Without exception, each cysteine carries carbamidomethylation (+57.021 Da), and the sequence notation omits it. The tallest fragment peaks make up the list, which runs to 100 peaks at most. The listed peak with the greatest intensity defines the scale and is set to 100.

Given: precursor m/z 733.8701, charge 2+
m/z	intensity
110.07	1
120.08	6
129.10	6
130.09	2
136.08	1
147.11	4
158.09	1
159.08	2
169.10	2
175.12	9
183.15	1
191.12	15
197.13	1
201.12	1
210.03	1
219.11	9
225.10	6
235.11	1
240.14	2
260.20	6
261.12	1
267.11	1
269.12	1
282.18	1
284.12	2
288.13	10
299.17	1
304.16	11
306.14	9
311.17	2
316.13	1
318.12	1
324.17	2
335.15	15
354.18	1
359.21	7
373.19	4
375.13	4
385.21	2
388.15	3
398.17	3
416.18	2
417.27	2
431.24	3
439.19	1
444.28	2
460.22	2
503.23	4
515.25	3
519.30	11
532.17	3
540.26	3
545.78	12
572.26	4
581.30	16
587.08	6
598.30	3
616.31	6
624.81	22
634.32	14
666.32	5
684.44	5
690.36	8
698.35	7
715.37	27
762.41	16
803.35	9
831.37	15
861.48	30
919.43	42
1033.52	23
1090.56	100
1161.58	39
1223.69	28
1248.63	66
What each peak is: immonium F = 120.08 | y1-H2O = 129.10 | y1-NH3 = 130.09 | y1 = 147.11 | internal SA = 159.08 | a2 = 191.12 | b2 = 219.11 | internal FS = 235.11 | y2 = 260.20 | b3-H2O = 288.13 | b3 = 306.14 | internal CVL = 373.19 | internal DCV = 375.13 | y7^2 = 431.24 | internal VKDC = 503.23 | y4 = 519.30 | y10^2 = 545.78 | y11^2 = 581.30 | y5-H2O = 616.31 | y12^2 = 624.81 | y5 = 634.32 | y13^2 = 698.35 | y6 = 762.41 | y10 = 1090.56 | y11 = 1161.58 | y12 = 1248.63
Possible sequences: {"AFSAGGDVKDCVLK": "99%"}
Theoretical neutral mass: 1465.7235 Da
Bond coverage: 10 of 13
Neutral mass: 1465.726 Da

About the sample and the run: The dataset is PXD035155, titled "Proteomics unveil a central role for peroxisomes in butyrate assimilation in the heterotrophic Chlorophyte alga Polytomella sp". The sample under study is from Polytomella sp. SAG 198.80. Sample details: strain: SAG 198.80; material: cells; medium: HBP medium with butyrate (1 gC/L); time: exponential growth phase. Digestion: trypsin. Spectrometer: Q Exactive HF.